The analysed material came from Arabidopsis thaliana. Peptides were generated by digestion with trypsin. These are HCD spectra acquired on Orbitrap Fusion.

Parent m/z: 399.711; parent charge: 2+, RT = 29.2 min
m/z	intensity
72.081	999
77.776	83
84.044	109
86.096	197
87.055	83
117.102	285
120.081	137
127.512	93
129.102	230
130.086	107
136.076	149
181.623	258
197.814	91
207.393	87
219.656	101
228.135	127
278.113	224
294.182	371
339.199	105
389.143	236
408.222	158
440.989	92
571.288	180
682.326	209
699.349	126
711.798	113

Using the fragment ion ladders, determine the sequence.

With m/z 399.711 and charge 2+, the precursor has a neutral mass of 797.407 Da.

y series read C-terminus first; origin at water plus a proton (19.018):
y2 294.182: +275.164 = a gap that could be F + K
y 408.222: +114.040 = a gap consistent with N, or G + G
y 571.288: +163.066 = Y
y 699.349: +128.061 = Q
From: last y ion; to: whole peptide (MH+); difference: 99.07 = V

That gives VQY<114.040><275.164>; these steps do not settle the rest.

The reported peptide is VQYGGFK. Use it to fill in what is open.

GG weighs 114.043, for the gap of 114.040.
FK weighs 275.163, for the gap of 275.164.
Its calculated mass is 797.407 Da, and the precursor gives 797.407.

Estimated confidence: very strong
Fragment annotation: 294.182 -> y2; 408.222 -> y4; 571.288 -> y5; 699.349 -> y6; 228.135 -> b2; 129.102 -> y1-H2O; 130.086 -> y1-NH3; 682.326 -> y6-NH3; 278.113 -> internal-YGG; 72.081 -> V immonium; 84.044 -> Q-NH3 immonium; 120.081 -> F immonium; 136.076 -> Y immonium